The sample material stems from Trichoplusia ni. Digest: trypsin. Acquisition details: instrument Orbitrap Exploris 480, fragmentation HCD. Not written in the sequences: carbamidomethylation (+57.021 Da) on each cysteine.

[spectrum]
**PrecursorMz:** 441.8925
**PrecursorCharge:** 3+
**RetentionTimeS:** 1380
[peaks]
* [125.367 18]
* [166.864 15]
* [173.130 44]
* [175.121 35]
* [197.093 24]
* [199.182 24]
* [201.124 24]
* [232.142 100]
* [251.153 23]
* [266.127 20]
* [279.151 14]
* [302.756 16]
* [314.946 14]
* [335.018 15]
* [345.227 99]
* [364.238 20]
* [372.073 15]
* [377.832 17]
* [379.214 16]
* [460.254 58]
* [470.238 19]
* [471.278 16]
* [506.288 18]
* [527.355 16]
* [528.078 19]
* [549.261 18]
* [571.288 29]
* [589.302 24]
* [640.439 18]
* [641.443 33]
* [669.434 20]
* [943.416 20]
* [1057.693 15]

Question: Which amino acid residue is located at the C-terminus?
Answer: It is arginine (R).

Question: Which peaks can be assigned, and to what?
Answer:
y1 +R 175.121
y2 +G 232.142
y3 +L 345.227
y4 +D 460.254
y5 +E 589.302
y9++ 549.261
b3 +LLH 364.238
y5-H2O 571.288
y8-NH3 943.416
a2 199.182
int(LH) 251.153
int(HQ) 266.127
int(LHQ) 379.214

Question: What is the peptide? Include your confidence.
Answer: LLHQENEDLGR
Assignment confidence: 0.99